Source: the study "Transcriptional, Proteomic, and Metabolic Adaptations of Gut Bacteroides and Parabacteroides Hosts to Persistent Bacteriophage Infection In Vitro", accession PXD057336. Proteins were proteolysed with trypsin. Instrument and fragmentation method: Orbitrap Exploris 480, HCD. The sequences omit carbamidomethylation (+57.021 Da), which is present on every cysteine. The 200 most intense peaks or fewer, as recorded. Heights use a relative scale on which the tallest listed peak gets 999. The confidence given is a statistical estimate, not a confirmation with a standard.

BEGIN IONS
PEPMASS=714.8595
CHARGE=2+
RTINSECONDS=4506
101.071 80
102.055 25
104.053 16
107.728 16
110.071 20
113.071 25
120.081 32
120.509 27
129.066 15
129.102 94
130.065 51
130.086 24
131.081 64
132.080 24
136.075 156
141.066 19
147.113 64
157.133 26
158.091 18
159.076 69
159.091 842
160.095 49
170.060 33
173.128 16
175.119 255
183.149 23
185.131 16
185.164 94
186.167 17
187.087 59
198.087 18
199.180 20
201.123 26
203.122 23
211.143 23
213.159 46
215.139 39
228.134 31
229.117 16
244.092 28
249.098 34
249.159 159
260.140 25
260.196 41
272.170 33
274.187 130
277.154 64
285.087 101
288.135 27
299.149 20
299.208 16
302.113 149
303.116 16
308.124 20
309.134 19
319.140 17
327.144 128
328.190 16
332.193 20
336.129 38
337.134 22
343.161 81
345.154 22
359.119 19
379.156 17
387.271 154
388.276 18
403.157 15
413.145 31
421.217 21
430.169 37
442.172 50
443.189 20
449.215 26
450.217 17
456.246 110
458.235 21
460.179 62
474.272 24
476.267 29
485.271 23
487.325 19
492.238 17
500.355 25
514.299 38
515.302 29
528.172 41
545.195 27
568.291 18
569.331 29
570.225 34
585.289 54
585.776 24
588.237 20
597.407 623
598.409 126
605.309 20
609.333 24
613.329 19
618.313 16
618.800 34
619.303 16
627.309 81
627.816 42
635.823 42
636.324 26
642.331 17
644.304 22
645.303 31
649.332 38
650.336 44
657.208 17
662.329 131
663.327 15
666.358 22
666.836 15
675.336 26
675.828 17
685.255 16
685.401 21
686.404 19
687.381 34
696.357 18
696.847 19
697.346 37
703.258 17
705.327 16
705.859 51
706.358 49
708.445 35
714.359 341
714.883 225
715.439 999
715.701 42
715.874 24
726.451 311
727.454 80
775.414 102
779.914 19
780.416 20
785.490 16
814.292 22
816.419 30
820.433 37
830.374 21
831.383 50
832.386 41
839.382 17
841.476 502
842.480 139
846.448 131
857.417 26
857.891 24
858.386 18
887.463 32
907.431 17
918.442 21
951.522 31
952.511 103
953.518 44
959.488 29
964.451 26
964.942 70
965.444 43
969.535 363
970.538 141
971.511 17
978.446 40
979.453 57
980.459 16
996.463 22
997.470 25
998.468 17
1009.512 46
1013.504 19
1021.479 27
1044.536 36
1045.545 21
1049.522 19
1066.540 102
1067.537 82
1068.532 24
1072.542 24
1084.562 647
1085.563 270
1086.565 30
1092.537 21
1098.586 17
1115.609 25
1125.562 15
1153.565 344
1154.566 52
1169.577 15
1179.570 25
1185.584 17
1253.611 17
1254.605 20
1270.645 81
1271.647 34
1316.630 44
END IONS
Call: GTWDQDEPILVR
Match confidence: 99%
Chemical formula: C63H97N17O21
Theoretical neutral mass: 1427.7045 Da
Explained intensity: 50%
Bond coverage: 10 of 11
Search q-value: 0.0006
Order taken from the database: G1-T2
Fragment ions: 159.09 imm W, 1084.56 y9, 597.41 y5, 841.48 y7, 969.54 y8, 726.45 y6, 1085.56 y9 isotope, 175.12 y1, 387.27 y3, 302.11 internal-WD, 970.54 y8 isotope, 842.48 y7 isotope, 274.19 y2, 327.14 b3-H2O, 598.41 y5 isotope, 952.51 y8-NH3, 185.16 internal-LV-CO, 627.31 y10-NH3++, 1270.65 y10, 727.45 y6 isotope, 101.07 imm Q, 159.08 b2, 131.08 a2, 460.18 b4, 705.86 prec-H2O++, 442.17 b4-H2O, 706.36 prec-H2O++ isotope, 160.10 imm W isotope, 213.16 internal-LV, 953.52 y8-NH3 isotope, 635.82 y10++, 627.82 y10-NH3++ isotope, 430.17 internal-WDQ, 708.45 y6-H2O, 1271.65 y10 isotope, 570.23 b5-H2O, 951.52 y8-H2O, 1086.57 y9 2nd isotope, 476.27 y8-H2O++, 244.09 internal-DQ, 288.14 internal-TW, 545.20 internal-WDQD, 636.32 y10++ isotope, 102.06 imm E, 500.36 y4, 260.14 internal-TW-CO, 485.27 y8++, 183.15 internal-PI-CO, 211.14 internal-PI, 345.15 b3, 814.29 b7-H2O, 1254.61 b11, 588.24 b5, 359.12 internal-DQD, 141.07 b2-H2O, 388.28 y3 isotope, 158.09 y1-NH3, 186.17 internal-LV-CO isotope, 1253.61 y10-NH3, 303.12 internal-WD isotope, 685.26 b6-H2O